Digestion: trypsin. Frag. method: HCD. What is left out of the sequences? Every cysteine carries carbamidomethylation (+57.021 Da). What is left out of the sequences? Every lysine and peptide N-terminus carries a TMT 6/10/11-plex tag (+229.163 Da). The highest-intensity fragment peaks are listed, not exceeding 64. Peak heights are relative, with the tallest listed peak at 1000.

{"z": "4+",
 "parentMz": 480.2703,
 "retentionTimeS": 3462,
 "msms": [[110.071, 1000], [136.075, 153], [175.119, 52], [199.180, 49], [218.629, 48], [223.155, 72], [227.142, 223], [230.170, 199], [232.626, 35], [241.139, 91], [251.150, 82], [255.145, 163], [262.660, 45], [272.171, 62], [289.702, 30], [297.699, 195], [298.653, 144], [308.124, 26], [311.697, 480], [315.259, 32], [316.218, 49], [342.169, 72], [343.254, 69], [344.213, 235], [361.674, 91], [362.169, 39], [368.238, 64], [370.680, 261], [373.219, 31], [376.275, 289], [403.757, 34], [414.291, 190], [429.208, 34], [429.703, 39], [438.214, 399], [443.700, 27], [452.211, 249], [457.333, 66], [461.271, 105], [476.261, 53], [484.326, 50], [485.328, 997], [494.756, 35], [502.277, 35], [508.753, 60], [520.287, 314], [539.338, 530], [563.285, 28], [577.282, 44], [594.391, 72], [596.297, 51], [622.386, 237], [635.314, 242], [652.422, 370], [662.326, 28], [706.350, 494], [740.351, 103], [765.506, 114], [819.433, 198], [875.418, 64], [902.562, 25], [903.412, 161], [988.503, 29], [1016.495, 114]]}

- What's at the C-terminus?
  Lysine, written K.

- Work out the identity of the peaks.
  y1 +K = 376.275, y2 +Y = 539.338, y3 +L = 652.422, y4 +L = 765.506, y5 +H = 902.562, b1 +N = 344.213, b2^2 +H = 241.139, b3 +D = 596.297, b3^2 = 298.653, b4^2 +S = 342.169, b5 +G = 740.351, b5^2 = 370.680, b6 +Y = 903.412, b6^2 = 452.211, b7 +L = 1016.495, b7^2 = 508.753, b8^2 +H = 577.282, b2-17^2 = 232.626, b5-18^2 = 361.674, b5-17^2 = 362.169, b6-17^2 = 443.700, a1 = 316.218, a6 = 875.418, a7 = 988.503, int LH-28 = 223.155, int LH = 251.150, int SGY = 308.124, immonium H = 110.071, immonium Y = 136.075, cleaved tag = 230.170

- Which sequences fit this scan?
  - NHDSGYLHLLYK, 99%
Further peaks fit a co-eluting peptide: IAAHLADFTPR (3+), giving y1 = 175.119, y2 = 272.171, y3 = 373.219, b2 = 414.291, b3 = 485.328, y4 = 520.287, b4 = 622.386, y5 = 635.314, y6 = 706.350, y7 = 819.433